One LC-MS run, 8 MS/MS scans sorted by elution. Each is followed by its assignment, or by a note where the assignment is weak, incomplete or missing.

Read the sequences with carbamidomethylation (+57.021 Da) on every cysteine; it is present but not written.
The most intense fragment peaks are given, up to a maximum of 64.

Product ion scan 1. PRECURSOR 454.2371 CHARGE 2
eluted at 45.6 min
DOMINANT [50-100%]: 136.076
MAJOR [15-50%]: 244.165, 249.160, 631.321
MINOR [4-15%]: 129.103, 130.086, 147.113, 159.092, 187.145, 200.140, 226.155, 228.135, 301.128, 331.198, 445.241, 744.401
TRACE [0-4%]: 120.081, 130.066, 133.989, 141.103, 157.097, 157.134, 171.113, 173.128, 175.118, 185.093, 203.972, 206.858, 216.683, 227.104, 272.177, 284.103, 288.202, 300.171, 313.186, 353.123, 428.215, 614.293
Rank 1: YLWNSPK (confident, 99%)
PTMs: none; Formula: C44H62N10O11; Precursor mass error: -0.3 ppm; Intensity explained: 83%; Cleavages seen: 6 of 6; Protein's organism: Proteus mirabilis; Peptide ends: one end was not made by the enzyme
Annotation: y1 (147.113), y2 (244.165), y3 (331.198), y4 (445.241), y5 (631.321), y6 (744.401), y1-H2O (129.103), y1-NH3 (130.086), y2-H2O (226.155), y3-H2O (313.186), y4-NH3 (428.215), y5-NH3 (614.293), a2 (249.160), int SP-CO (157.097), int SP (185.093), int LW-CO (272.177), int LW (300.171), int WN (301.128), immonium Y (136.076), immonium W (159.092)

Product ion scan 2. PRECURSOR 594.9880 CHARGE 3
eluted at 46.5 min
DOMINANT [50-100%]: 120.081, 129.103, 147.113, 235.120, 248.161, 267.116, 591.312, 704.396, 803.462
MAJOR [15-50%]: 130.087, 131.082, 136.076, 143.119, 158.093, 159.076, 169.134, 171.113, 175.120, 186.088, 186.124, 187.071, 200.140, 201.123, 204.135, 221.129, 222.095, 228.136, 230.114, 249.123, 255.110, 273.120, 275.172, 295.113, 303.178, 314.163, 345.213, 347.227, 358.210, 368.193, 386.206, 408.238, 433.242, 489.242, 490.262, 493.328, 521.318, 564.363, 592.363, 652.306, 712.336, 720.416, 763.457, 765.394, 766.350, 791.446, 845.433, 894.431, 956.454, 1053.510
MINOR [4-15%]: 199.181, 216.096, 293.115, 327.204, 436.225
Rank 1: (+26.02)-RGPAIAQAFDAEGKPTK (likely, 75%)
Annotation: y1 (147.113), y2 (248.161), y3 (345.213), y8 (845.433), b4 (408.238), b5 (521.318), b6 (592.363), b7 (720.416), b8 (791.446), y1-H2O (129.103), y1-NH3 (130.087), y3-H2O (327.204), a5 (493.328), a6 (564.363), a8 (763.457), int AEGK (386.206), immonium F (120.081)

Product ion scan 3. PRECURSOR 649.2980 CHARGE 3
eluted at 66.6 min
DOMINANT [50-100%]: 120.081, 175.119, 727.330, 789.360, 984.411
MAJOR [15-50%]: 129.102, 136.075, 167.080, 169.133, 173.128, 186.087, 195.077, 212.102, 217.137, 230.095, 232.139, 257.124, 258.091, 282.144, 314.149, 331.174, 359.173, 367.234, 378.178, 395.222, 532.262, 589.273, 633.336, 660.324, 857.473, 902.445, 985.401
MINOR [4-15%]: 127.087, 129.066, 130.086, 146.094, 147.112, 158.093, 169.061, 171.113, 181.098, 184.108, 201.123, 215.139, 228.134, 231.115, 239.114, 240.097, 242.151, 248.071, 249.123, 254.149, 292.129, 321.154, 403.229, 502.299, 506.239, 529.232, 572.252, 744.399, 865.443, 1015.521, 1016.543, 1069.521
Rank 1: (+26.02)-QGFFTVQQPCPTCHGR (probable, 85%)
PTMs: an acetaldehyde adduct on the N-terminus; Precursor mass error: -0.1 ppm; Intensity explained: 38%; Cleavages seen: 8 of 15; Protein's organism: Proteus mirabilis
Annotation: y1 (175.119), y2 (232.139), y4 (529.232), y6 (727.330), y8 (984.411), b2 (212.102), b3 (359.173), b4 (506.239), y1-NH3 (158.093), b2-NH3 (195.077), b5-H2O (589.273), a1 (127.087), a2 (184.108), a3 (331.174), immonium F (120.081)

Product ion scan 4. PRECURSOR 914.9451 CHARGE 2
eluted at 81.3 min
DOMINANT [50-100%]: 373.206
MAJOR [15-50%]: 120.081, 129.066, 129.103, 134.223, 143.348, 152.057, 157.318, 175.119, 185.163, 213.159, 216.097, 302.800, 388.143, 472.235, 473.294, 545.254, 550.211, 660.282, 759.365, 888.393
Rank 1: LVNTGDIEVEVN(+0.98)GDPEK (probable, 90%)
PTMs: deamidation on N12; Formula: C77H125N19O32; Precursor mass error: +1.0 ppm; Intensity explained: 56%; Cleavages seen: 5 of 16; Protein's organism: Proteus mirabilis
Annotation: y3 (373.206), y5 (545.254), y6 (660.282), y8 (888.393), b2 (213.159), y1-H2O (129.103), a2 (185.163), int NT (216.097), int NTGD (388.143)

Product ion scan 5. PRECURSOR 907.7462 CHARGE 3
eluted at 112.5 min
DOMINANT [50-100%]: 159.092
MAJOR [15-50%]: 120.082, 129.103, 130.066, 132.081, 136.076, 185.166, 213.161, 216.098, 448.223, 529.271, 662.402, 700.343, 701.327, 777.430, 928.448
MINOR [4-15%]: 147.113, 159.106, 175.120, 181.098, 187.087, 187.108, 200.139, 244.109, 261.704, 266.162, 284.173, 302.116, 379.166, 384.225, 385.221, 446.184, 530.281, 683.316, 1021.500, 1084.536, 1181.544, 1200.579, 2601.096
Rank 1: LGWSQYQSTGNNWDGVNIGN(+0.98)GSTHK (likely, 80%) / LGWSQYQSTGNNWDGVN(+0.98)IGNGSTHK (unlikely, 5%)
Positional isomers that this scan does not fully resolve.
Protein's organism: Proteus mirabilis
Annotation, assuming the first: y1 (147.113), y2 (284.173), y3 (385.221), y5 (529.271), y7 (701.327), y9 (928.448), y11 (1084.536), y1-H2O (129.103), y2-H2O (266.162), y7-H2O (683.316), y12-H2O (1181.544), int SQ (216.098), int GW (244.109), int WD (302.116), int GVNI (384.225), immonium Y (136.076), immonium W (159.092)

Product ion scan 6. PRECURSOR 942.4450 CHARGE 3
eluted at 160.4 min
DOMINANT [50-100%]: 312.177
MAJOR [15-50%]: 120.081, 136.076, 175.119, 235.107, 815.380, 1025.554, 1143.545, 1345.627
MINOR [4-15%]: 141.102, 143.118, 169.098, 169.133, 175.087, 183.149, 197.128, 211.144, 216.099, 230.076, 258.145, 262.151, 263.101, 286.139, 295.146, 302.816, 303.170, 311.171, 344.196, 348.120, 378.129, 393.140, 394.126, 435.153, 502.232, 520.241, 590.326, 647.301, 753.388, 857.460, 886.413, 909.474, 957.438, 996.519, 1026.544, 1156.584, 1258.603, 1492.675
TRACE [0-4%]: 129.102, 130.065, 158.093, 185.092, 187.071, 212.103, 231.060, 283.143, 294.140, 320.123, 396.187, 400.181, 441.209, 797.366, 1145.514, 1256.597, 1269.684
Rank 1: DFDGINPVFFTTSQLGEAAPAYGN(+0.98)HR (probable, 90%)
PTMs: deamidation on N24; Formula: C127H181N33O41; Precursor mass error: +1.4 ppm; Intensity explained: 61%; Cleavages seen: 9 of 25; Protein's organism: Proteus mirabilis
Annotation: y1 (175.119), y2 (312.177), y7 (815.380), y8 (886.413), y9 (957.438), y12 (1256.597), b2 (263.101), b3 (378.129), b4 (435.153), y1-NH3 (158.093), y2-NH3 (295.146), a2 (235.107), int AP-CO (141.102), int AP (169.098), int PV-CO (169.133), int GE (187.071), int PV (197.128), int NP (212.103), int SQ (216.099), int DGI (286.139), int NPV (311.171), int FDG (320.123), int PVF (344.196), int DGIN (400.181), immonium F (120.081), immonium Y (136.076)

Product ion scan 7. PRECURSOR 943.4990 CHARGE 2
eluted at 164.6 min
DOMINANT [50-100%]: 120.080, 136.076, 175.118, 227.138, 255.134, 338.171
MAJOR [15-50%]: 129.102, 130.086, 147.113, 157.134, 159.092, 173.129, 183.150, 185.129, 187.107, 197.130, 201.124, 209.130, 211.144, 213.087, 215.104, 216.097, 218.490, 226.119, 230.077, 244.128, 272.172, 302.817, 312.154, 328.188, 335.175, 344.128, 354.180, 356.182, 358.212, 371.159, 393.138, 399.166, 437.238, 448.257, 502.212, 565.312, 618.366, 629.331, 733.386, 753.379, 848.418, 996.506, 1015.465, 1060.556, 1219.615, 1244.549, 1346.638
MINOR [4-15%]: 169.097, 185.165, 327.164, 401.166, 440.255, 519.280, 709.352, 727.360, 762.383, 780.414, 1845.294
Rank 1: (+26.02)-DLTVGNTVLVDDGLIGMK (probable, 90%)
PTMs: an acetaldehyde adduct on the N-terminus; Precursor mass error: -1.7 ppm; Intensity explained: 37%; Cleavages seen: 10 of 17; Protein's organism: Proteus mirabilis
Annotation: y1 (147.113), y3 (335.175), y4 (448.257), y6 (618.366), y7 (733.386), y8 (848.418), y10 (1060.556), b2 (255.134), b3 (356.182), b7 (727.360), y1-H2O (129.102), y1-NH3 (130.086), b3-H2O (338.171), b4-H2O (437.238), b7-H2O (709.352), a2 (227.138), a3 (328.188), int DDGL (401.166)

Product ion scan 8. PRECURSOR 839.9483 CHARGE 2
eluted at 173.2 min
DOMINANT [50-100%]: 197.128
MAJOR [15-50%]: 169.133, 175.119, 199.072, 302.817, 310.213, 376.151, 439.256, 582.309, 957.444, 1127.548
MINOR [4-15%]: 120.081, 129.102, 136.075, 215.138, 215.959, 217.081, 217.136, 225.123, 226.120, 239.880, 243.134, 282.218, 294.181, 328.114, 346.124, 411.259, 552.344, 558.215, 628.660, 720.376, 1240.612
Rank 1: (+26.02)-IGLELGLPYDMLYR (probable, 90%)
PTMs: an acetaldehyde adduct on the N-terminus; Precursor mass error: +1.2 ppm; Intensity explained: 69%; Cleavages seen: 7 of 13; Protein's organism: Proteus mirabilis
Annotation: y1 (175.119), y4 (582.309), y7 (957.444), y9 (1127.548), b2 (197.128), b3 (310.213), b4 (439.256), b5 (552.344), a2 (169.133), a3 (282.218), a4 (411.259), int LE-CO (215.138), int LE-H2O (225.123), int LE (243.134), int PYD (376.151), immonium Y (136.075)

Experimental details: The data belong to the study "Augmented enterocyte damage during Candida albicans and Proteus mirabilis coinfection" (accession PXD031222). The study's record names Candida albicans and Proteus mirabilis HI4320. Sample details: strain: HI4320; medium: KBM cell culture medium; treatment: none (unconditioned medium); time: 5 h. Protease for the digest: trypsin. MS instrument: Q Exactive HF.